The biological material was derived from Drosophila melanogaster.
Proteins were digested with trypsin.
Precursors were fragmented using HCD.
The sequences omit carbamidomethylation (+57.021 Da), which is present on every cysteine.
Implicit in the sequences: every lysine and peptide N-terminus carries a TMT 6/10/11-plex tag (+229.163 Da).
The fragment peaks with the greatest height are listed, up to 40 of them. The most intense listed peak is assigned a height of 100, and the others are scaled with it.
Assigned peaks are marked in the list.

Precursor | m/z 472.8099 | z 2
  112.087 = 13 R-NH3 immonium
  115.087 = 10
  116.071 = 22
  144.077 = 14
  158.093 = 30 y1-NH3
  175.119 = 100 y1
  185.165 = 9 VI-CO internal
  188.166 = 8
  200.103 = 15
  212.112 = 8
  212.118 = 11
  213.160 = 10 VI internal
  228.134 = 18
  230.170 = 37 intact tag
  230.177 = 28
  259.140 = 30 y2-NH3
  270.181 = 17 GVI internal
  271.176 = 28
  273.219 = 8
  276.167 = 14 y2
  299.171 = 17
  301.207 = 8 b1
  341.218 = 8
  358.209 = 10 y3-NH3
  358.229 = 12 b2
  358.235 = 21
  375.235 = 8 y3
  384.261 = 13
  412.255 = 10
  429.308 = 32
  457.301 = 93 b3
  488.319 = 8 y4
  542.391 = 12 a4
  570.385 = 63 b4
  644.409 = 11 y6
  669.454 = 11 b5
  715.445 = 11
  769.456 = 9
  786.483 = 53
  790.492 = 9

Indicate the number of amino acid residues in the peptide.
Residues: 7.

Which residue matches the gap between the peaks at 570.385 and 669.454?
It works out to 99.069, which fits valine (V) (residue mass 99.068).

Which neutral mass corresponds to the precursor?
943.605 Da, i.e. (m/z − 1.00728) × 2.

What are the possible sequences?
* AGVIVTR	99%

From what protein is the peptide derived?
Succinate--CoA ligase [ADP/GDP-forming] subunit alpha, mitochondrial (Scsalpha1, Q94522), residues 303 to 309.